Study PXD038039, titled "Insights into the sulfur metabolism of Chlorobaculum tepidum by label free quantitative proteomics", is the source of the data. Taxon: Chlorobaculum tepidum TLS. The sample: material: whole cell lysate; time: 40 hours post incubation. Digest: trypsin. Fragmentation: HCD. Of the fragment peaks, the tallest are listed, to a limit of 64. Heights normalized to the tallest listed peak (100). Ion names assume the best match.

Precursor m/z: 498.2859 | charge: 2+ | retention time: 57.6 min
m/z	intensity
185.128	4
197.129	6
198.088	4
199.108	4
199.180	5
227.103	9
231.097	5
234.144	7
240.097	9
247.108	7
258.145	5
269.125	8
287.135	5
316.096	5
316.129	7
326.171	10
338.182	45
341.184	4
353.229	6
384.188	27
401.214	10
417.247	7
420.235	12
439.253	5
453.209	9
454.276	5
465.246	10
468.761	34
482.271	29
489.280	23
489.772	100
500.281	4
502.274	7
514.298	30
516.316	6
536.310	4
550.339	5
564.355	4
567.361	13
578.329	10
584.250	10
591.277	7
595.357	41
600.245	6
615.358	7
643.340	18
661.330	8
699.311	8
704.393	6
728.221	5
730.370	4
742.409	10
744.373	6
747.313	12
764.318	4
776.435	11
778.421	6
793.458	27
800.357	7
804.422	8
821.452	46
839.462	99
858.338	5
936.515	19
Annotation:
internal-PV 197.129
internal-PE-CO 199.108
internal-PE 227.103
y2-NH3 287.135
internal-PVE 326.171
b3 353.229
y3-NH3 384.188
y3 401.214
y7²⁺ 420.235
internal-PVEL 439.253
a4 454.276
b4-NH3 465.246
b4 482.271
prec-H2O²⁺ 489.280
prec-NH3²⁺ 489.772
y4 514.298
internal-PVELP 536.310
a5 567.361
b5-NH3 578.329
b5 595.357
y5 643.340
y6 742.409
a7 793.458
b7-NH3 804.422
b7 821.452
y7 839.462
Best match: RPVELPER (99%)
Calculated monoisotopic mass: 994.5560 Da | Mass error: +1.3 ppm | Share of listed intensity explained: 64% | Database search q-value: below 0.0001 | Residues the ladder does not order: P6-E7